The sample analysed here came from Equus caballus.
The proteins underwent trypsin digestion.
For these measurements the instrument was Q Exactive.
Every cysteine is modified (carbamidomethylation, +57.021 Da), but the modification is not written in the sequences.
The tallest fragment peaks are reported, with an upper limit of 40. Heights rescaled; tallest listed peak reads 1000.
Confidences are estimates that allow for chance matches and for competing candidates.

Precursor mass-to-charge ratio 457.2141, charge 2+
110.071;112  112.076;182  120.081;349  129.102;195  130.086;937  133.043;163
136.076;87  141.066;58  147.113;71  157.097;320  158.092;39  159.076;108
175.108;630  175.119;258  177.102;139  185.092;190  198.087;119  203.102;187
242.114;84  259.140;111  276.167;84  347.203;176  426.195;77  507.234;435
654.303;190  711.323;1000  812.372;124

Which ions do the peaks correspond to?
120.081: Imm-F | 133.043: Imm-C(cam) | 141.066: int TG-H2O | 158.092: y1-NH3 | 159.076: int TG | 175.108: a2 | 175.119: y1 | 185.092: b2-H2O | 203.102: b2 | 242.114: b3-H2O | 259.140: y2-NH3 | 276.167: y2 | 347.203: y3 | 507.234: y4 | 654.303: y5 | 711.323: y6 | 812.372: y7

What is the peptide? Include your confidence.
1. TTGFCATR 0.99